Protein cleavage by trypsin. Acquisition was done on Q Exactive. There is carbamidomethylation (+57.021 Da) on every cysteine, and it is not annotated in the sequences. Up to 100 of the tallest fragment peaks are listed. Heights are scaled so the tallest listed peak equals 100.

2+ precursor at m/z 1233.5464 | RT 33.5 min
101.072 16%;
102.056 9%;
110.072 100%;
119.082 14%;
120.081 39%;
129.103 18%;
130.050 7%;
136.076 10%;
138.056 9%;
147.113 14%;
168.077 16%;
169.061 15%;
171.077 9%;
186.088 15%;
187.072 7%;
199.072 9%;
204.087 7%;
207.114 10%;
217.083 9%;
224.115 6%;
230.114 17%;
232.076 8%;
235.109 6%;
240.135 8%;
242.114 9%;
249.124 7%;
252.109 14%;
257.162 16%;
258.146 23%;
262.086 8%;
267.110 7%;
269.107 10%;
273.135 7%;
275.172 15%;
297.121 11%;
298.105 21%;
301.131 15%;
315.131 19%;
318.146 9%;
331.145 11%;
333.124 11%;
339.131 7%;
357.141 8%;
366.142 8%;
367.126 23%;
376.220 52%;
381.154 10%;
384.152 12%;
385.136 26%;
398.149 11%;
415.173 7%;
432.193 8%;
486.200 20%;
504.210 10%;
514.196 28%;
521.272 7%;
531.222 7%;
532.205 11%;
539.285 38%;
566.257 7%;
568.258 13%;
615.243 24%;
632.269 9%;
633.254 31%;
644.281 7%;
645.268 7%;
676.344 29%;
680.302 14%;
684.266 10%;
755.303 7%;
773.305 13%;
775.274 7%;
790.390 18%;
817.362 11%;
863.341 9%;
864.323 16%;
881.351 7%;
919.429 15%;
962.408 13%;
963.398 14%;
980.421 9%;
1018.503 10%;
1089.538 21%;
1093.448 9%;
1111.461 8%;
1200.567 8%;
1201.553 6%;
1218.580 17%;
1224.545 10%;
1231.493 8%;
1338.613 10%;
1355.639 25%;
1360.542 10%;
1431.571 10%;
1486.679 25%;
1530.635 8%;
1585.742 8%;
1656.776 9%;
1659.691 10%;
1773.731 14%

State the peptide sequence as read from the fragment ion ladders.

The uncharged mass of the precursor at m/z 1233.5464 (2+) is 2465.078 Da.

Take water plus a proton (19.018) as the start and read the y series from the C-terminus:
y1 147.113: +128.095 = K
y2 275.172: +128.059 = Q
y3 376.220: +101.048 = T
y4 539.285: +163.065 = Y
y5 676.344: +137.059 = H
y6 790.390: +114.046 = N
y7 919.429: +129.039 = E
y8 1018.503: +99.074 = V
y9 1089.538: +71.035 = A
y10 1218.580: +129.042 = E
y11 1355.639: +137.059 = H
y12 1486.679: +131.040 = M
y13 1585.742: +99.063 = V
y14 1656.776: +71.034 = A
Gap from the last y ion to MH+: 809.31 = an unresolved gap

b fragments, read from the N-terminus, starting with one proton (1.007):
b2 186.088: +185.081 = tentatively A + N, or G + Q, order unknown
b3 315.131: +129.043 = E
b 881.351: +566.220 = an unresolved gap
b 980.421: +99.070 = V
b 1111.461: +131.040 = M

Across the two ladders, b 315.131 to the complement of y 1656.776: 495.19 = an unresolved gap

Reading, N- to C-terminus: [gap 185.081]E[gap 495.19]AVMHEAVENHYTQK (unresolved stretches are given as masses).

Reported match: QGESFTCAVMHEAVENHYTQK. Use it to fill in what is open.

185.081: QG, 185.080 by calculation
495.19: SFTC(cam), 495.179 by calculation
The peptide's calculated mass is 2465.074 Da.

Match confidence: very strong
Peaks accounted for: [(110.072, "imm. H"), (376.220, "y3"), (120.081, "imm. F"), (539.285, "y4"), (633.254, "b6-NH3"), (676.344, "y5"), (385.136, "b4-NH3"), (1355.639, "y11"), (1486.679, "y12"), (258.146, "y2-NH3"), (1089.538, "y9"), (298.105, "b3-NH3"), (315.131, "b3"), (790.390, "y6"), (129.103, "y1-H2O"), (230.114, "int(TQ)"), (1218.580, "y10"), (101.072, "a1"), (257.162, "y2-H2O"), (864.323, "b8-NH3"), (168.077, "b2-H2O"), (919.429, "y7"), (301.131, "int(HY)"), (275.172, "y2"), (186.088, "b2"), (169.061, "b2-NH3"), (963.398, "b9-NH3"), (147.113, "y1"), (252.109, "int(NH)"), (1773.731, "b16-NH3"), (962.408, "b9-H2O"), (384.152, "b4-H2O"), (331.145, "int(CAV)"), (398.149, "int(MHE)"), (333.124, "int(TCA)"), (532.205, "b5-NH3"), (297.121, "b3-H2O"), (136.076, "imm. Y"), (269.107, "int(MH)"), (207.114, "int(SF-CO)"), (381.154, "int(ENH)"), (1360.542, "b12-NH3"), (1018.503, "y8"), (1431.571, "b13-NH3"), (1224.545, "parent-H2O++"), (1338.613, "y11-NH3"), (1659.691, "b15-NH3"), (863.341, "b8-H2O"), (980.421, "b9"), (102.056, "imm. E"), (632.269, "b6-H2O"), (1093.448, "b10-H2O"), (199.072, "int(ES-H2O)"), (1656.776, "y14"), (217.083, "int(ES)"), (1111.461, "b10"), (232.076, "int(CA)"), (1231.493, "b11-NH3"), (1200.567, "y10-H2O"), (1585.742, "y13"), (1530.635, "b14-NH3"), (432.193, "int(TCAV)"), (262.086, "int(TC)"), (521.272, "y4-H2O"), (273.135, "int(HY-CO)"), (531.222, "b5-H2O"), (415.173, "int(NHY)"), (881.351, "b8"), (249.124, "int(FT)"), (187.072, "int(GE)"), (267.110, "int(HE)"), (224.115, "int(NH-CO)"), (1201.553, "y10-NH3"), (235.109, "int(SF)")]